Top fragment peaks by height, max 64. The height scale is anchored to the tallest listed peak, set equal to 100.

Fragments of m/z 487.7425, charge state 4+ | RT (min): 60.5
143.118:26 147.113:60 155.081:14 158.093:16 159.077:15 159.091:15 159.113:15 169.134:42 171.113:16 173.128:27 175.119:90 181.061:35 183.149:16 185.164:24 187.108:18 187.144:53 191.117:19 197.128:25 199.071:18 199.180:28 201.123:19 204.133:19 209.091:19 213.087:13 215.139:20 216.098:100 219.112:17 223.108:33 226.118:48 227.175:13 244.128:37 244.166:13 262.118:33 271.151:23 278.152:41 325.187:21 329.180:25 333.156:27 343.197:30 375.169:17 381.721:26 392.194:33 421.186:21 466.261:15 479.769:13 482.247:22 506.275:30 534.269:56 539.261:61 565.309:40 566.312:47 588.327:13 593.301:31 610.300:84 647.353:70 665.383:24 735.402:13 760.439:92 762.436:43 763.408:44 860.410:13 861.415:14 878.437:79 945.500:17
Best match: DKVSSKNSLESYAFNMK
ID confidence: 0.99
Elemental formula: C84H134N22O29S | Mass error: +0.1 ppm | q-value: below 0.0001 | Precursor neutral mass: 1946.941 Da
Peak annotations: {"y1": 147.113, "y2": 278.152, "y3": 392.194, "y4": 539.261, "y5": 610.300, "b2": 244.128, "b3": 343.197, "y3-NH3": 375.169, "b2-H2O": 226.118, "b3-H2O": 325.187, "int. AFN": 333.156}
Probable co-eluting peptide: SQLLIMDR (2+, m/z 488.27): y1 175.119, b2 216.098, b3 329.180, y3 421.186, y4 534.269, y5 647.353, y6 760.439

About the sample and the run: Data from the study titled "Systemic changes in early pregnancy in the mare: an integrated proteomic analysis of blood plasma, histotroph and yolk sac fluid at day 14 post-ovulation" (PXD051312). The analysed material came from Equus caballus. Proteins were subjected to digestion with trypsin. Acquired with HCD fragmentation.